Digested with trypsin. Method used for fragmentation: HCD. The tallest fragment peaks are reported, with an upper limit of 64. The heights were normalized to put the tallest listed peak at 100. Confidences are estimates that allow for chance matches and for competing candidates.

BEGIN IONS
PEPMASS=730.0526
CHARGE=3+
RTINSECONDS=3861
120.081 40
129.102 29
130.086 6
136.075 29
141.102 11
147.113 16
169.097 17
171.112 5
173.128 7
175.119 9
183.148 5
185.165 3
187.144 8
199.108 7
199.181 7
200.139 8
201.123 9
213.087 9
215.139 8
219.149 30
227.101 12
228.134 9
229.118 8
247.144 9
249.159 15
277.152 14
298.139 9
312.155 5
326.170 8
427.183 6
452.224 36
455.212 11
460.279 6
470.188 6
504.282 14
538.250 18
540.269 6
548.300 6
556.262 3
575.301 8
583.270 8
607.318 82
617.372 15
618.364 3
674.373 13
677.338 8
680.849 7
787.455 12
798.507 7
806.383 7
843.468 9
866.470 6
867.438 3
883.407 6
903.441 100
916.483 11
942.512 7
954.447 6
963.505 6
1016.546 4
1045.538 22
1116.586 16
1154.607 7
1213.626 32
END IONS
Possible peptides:
* IYINLPEVETLPEENISSK (very strong)
Mods: none | Monoisotopic mass: 2187.1311 Da | Precursor mass error: +2.2 ppm | Matched intensity: 41% | Bonds covered: 10 of 18 | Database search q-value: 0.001 | Order not fixed by the main ion series: I1-Y2, I3-N4, P6-E7, E9-L11, N15-S18
Matched peaks: 129.102 y1-H2O, 130.086 y1-NH3, 136.075 Y immonium, 147.113 y1, 249.159 a2, 277.152 b2, 326.170 int. PEV, 452.224 y8^2, 455.212 int. PEVE, 470.188 int. PEEN, 504.282 b4, 548.300 y5, 556.262 int. PEVET, 583.270 int. PEENI, 617.372 b5, 677.338 y6, 806.383 y7, 843.468 b7, 903.441 y8, 942.512 b8, 1154.607 b10-H2O